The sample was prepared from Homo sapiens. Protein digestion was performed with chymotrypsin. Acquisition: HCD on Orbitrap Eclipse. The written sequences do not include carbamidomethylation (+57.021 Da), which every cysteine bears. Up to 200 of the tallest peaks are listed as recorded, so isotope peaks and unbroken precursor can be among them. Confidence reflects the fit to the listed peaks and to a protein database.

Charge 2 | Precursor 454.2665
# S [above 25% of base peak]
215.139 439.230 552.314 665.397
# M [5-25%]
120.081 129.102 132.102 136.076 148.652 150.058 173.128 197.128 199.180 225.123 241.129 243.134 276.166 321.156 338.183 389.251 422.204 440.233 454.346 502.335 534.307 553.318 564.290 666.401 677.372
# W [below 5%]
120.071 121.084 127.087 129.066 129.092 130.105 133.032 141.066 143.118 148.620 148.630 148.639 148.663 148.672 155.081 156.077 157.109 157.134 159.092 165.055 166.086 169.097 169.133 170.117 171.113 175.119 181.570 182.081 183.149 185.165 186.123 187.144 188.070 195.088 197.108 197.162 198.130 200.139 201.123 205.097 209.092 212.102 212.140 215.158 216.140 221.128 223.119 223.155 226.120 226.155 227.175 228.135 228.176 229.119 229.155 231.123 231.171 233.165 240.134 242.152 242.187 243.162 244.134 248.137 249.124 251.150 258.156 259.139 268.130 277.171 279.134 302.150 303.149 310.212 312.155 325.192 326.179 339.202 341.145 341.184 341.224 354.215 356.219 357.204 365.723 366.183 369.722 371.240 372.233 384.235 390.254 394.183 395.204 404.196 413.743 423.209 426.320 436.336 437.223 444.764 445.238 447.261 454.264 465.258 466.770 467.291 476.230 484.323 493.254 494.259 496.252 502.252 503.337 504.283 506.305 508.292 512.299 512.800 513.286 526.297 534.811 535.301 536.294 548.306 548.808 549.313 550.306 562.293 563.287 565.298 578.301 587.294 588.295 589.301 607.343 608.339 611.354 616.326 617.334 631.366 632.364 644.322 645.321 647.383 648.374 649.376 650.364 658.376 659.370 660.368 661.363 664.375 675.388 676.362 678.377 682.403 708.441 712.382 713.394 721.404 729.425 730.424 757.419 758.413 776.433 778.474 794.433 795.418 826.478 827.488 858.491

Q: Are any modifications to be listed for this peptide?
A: No modification to report.

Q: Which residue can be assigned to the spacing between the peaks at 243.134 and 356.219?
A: The gap amounts to 113.085; the matching residue is leucine or isoleucine (L/I) at residue mass 113.084.

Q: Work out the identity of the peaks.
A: 136.076 [imm(Y)], 182.081 [y1], 199.180 [int. LI-28], 215.139 [a2], 216.140 [a2 isotope], 225.123 [b2-18], 227.175 [int. LI], 228.176 [int. LI isotope], 243.134 [b2], 258.156 [int. TR], 321.156 [y2-17], 338.183 [y2], 356.219 [b3], 371.240 [int. ITR], 422.204 [y3-17], 423.209 [y3-17 isotope], 439.230 [y3], 440.233 [y3 isotope], 454.264 [precursor^2+], 484.323 [int. IITR], 534.307 [y4-18], 552.314 [y4], 553.318 [y4 isotope], 647.383 [y5-18], 648.374 [y5-17], 665.397 [y5], 666.401 [y5 isotope], 708.441 [b6-18]

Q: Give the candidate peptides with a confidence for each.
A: ELIITRY (confidence 99%)

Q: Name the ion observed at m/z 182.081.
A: m/z 182.081 is assigned as y1, that is, the last residue (Y), charge 1+.

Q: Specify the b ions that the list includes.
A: b2 and b3.

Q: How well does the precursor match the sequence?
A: The error is +1.1 ppm, given a calculated m/z of 454.2660.